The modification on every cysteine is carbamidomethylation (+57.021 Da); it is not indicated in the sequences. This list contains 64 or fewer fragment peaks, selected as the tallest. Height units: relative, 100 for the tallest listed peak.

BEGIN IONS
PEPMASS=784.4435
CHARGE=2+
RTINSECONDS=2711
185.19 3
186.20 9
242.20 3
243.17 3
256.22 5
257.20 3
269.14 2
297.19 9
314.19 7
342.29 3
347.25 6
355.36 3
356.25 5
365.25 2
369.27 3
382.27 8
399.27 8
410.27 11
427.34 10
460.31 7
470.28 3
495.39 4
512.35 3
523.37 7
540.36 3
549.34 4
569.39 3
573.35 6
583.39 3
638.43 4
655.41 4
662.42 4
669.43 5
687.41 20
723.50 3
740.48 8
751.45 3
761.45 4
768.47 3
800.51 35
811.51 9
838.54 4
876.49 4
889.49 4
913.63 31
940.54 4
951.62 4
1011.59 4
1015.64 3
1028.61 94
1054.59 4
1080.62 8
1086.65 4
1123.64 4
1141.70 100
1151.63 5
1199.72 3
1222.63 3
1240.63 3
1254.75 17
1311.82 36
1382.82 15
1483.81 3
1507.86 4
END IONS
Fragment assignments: 186.20 [b2], 257.20 [b3], 297.19 [b4-NH3], 314.19 [b4], 347.25 [y3], 399.27 [a5], 410.27 [b5-NH3], 427.34 [b5], 460.31 [y4], 512.35 [a6], 523.37 [b6-NH3], 540.36 [b6], 573.35 [y5], 638.43 [b7-NH3], 655.41 [b7], 669.43 [y6-H2O], 687.41 [y6], 751.45 [b8-NH3], 768.47 [b8], 800.51 [y7], 913.63 [y8], 1011.59 [y9-NH3], 1028.61 [y9], 1123.64 [y10-H2O], 1141.70 [y10], 1254.75 [y11], 1311.82 [y12], 1382.82 [y13]
Candidates:
- ANAGIIDIINLLRDG [99%]
PTMs: none
Molecular formula: C68H118N20O22
Calculated monoisotopic mass: 1566.8730 Da
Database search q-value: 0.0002
Observed mass: 1566.872 Da
Residues the ladder does not order: A1-N2, R13-G15

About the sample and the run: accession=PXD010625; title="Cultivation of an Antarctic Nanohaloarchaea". Sample conditions: run type: fraction series; organism: Candidatus Nanohaloarchaeum antarcticus with Halorubrum lacusprofundi (enrichment co-culture); material: cells (whole cell protein extract); extract: SDS-PAGE gel slice, in-gel trypsin digest; fraction: gel slice below 52 kDa. The digestion used trypsin. The instrument in this experiment was Orbitrap Fusion Lumos. MS2 resolution: low (0.5 m/z tolerance).